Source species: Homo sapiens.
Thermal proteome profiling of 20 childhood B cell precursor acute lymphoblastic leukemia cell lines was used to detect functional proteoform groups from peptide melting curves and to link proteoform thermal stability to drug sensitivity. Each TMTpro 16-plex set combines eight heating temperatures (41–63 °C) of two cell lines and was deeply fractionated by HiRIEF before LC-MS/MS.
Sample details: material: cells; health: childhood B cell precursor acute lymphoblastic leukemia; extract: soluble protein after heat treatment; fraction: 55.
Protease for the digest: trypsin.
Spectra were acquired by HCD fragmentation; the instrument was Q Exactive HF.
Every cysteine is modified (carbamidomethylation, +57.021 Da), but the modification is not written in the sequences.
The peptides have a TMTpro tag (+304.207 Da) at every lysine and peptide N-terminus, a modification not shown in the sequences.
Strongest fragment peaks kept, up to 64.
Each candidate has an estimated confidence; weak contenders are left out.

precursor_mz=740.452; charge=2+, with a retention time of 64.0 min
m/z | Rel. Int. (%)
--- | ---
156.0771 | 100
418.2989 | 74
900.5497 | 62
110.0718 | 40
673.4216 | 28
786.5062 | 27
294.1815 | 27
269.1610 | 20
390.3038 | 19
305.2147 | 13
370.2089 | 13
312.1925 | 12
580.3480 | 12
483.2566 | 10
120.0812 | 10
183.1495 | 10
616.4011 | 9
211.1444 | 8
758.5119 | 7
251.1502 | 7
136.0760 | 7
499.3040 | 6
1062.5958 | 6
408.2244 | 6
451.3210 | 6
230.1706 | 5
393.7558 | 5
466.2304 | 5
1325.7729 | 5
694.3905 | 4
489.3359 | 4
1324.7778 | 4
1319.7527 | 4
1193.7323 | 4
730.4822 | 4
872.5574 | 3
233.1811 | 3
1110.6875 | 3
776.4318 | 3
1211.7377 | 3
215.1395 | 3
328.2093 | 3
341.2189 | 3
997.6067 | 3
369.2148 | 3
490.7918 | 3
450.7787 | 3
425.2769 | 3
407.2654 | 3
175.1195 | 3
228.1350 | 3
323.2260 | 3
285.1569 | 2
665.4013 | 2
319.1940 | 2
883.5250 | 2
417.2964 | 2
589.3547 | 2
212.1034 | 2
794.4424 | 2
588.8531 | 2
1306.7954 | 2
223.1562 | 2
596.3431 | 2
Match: LPTGINPLTLH 0.90
Elemental formula: C62[13C]7H115N15[15N]2O18; Monoisotopic mass: 1478.8782 Da; Share of listed intensity explained: 83%; Cleavages seen: 9 of 10; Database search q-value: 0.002; Taxon: Homo sapiens; Observed mass: 1478.889 Da; Peptide ends: one end was not made by the enzyme
Marked peaks: [(156.0771, "y1"), (269.1610, "y2"), (370.2089, "y3"), (580.3480, "y5"), (694.3905, "y6"), (1062.5958, "y10"), (418.2989, "b1"), (616.4011, "b3"), (673.4216, "b4"), (786.5062, "b5"), (900.5497, "b6"), (997.6067, "b7"), (1110.6875, "b8"), (1211.7377, "b9"), (251.1502, "y2-18"), (883.5250, "b6-17"), (1193.7323, "b9-18"), (390.3038, "a1"), (758.5119, "a5"), (872.5574, "a6"), (183.1495, "internal PL-28"), (211.1444, "internal PL"), (212.1034, "internal NP"), (215.1395, "internal LT"), (228.1350, "internal IN"), (285.1569, "internal GIN"), (294.1815, "internal PLT-18"), (312.1925, "internal PLT"), (369.2148, "internal PTGI"), (425.2769, "internal PLTL"), (483.2566, "internal PTGIN"), (110.0718, "imm. H"), (305.2147, "intact tag")]